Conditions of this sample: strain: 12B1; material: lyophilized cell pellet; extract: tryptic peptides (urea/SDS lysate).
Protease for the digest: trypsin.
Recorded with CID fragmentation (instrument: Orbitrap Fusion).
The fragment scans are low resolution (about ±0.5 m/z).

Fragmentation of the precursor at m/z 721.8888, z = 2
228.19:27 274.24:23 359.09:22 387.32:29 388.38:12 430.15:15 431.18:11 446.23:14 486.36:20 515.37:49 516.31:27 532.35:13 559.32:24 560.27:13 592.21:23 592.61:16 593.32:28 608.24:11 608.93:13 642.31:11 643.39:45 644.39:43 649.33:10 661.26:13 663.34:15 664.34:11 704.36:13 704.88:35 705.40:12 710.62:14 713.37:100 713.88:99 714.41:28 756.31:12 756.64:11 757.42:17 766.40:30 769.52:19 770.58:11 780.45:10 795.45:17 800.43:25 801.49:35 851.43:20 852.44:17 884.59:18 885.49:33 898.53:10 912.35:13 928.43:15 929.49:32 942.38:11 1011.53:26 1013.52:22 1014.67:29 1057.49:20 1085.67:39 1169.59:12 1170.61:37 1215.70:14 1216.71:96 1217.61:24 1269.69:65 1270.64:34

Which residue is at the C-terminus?
Arginine, R.

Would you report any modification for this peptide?
No.

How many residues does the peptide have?
Residue count: 12.

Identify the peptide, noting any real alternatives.
VQMAEQLQQIVR
ID confidence: 0.99

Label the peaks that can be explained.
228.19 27 b2
274.24 23 y2
359.09 22 b3
387.32 29 y3
388.38 12 ?
430.15 15 b4
431.18 11 ?
446.23 14 ?
486.36 20 ?
515.37 49 y4
516.31 27 ?
532.35 13 ?
559.32 24 b5
560.27 13 ?
592.21 23 ?
592.61 16 ?
593.32 28 ?
608.24 11 ?
608.93 13 ?
642.31 11 ?
643.39 45 y5
644.39 43 ?
649.33 10 ?
661.26 13 ?
663.34 15 ?
664.34 11 ?
704.36 13 ?
704.88 35 ?
705.40 12 ?
710.62 14 ?
713.37 100 ?
713.88 99 prec-NH3^2+
714.41 28 ?
756.31 12 ?
756.64 11 y6
757.42 17 ?
766.40 30 ?
769.52 19 ?
770.58 11 ?
780.45 10 ?
795.45 17 ?
800.43 25 b7
801.49 35 ?
851.43 20 ?
852.44 17 ?
884.59 18 y7
885.49 33 ?
898.53 10 ?
912.35 13 ?
928.43 15 b8
929.49 32 ?
942.38 11 ?
1011.53 26 ?
1013.52 22 y8
1014.67 29 ?
1057.49 20 ?
1085.67 39 ?
1169.59 12 b10
1170.61 37 ?
1215.70 14 y10
1216.71 96 ?
1217.61 24 ?
1269.69 65 ?
1270.64 34 ?

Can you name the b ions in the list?
b2, b3, b4, b5, b7, b8 and b10.